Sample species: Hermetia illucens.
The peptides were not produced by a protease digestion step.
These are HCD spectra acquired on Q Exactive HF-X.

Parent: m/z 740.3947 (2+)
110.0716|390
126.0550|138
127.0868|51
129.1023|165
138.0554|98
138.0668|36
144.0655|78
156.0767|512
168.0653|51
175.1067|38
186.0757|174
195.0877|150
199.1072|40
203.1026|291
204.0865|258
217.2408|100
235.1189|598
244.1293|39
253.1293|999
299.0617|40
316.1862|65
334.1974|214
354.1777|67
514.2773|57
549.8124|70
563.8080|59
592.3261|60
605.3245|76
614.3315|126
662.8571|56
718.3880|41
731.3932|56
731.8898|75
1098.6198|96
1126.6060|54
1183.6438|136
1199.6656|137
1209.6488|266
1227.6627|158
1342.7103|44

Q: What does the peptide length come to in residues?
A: The peptide has 13 residues.

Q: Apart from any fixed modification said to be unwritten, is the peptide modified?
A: No.

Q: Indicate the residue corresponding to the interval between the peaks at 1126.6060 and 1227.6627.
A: The spacing comes out at 101.0567. That corresponds to threonine (T), residue mass 101.0477.

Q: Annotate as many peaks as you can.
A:
  156.0767 y1 +H
  253.1293 y2 +P
  354.1777 y3 +T
  1342.7103 y12
  195.0877 b2 +HG
  514.2773 b9++
  1126.6060 b10 +V
  563.8080 b10++
  1227.6627 b11 +T
  614.3315 b11++
  662.8571 b12++ +P
  138.0668 y1-H2O
  235.1189 y2-H2O
  1209.6488 b11-H2O
  605.3245 b11-H2O++
  1098.6198 a10
  1199.6656 a11
  731.3932 prec-H2O++
  731.8898 prec-NH3++
  199.1072 TP internal
  110.0716 imm H

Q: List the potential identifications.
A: HGKTGRIYNVTPH
Probability correct: 99%

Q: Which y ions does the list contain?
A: y1, y2, y3 and y12.

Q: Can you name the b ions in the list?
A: b2, b9, b10, b11 and b12.